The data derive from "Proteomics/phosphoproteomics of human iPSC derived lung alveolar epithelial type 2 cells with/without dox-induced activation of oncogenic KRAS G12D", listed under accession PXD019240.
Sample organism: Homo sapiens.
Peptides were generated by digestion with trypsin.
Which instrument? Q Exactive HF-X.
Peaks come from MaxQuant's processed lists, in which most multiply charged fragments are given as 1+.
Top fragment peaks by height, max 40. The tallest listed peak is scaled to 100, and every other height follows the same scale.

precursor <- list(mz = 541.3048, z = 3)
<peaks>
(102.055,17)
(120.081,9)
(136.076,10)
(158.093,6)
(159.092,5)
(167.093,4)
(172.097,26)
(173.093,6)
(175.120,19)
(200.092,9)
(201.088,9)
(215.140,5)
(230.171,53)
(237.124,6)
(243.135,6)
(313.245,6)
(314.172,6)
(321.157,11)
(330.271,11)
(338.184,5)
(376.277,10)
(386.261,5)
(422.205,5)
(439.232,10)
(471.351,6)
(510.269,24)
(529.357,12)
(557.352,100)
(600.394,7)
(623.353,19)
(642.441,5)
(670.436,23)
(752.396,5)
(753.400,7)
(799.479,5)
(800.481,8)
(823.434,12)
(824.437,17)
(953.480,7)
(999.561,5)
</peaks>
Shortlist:
* (+229.16)-VK(+100.02)LEAEIATYR [0.90]
Molecular formula: C70[13C]4H121N16[15N]O23; Calculated monoisotopic mass: 1620.8926 Da; Precursor mass error: -0.0 ppm; Bonds covered: 9 of 10; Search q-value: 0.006; Taxon: Homo sapiens; Precursor neutral mass: 1620.893 Da; Stretches of unproven order: V1-K2
Identified fragments: immonium E at 102.06, immonium Y at 136.08, y1-NH3 at 158.09, int(AT) at 173.09, y1 at 175.12, int(EA) at 201.09, int(LE-CO) at 215.14, intact tag at 230.17, int(LE) at 243.14, int(LEA) at 314.17, y2-NH3 at 321.16, y2 at 338.18, y3-NH3 at 422.21, y3 at 439.23, y4 at 510.27, a2 at 529.36, b2 at 557.35, y5 at 623.35, a3 at 642.44, b3 at 670.44, y6 at 752.40, b4 at 799.48, y7 at 823.43, b6 at 999.56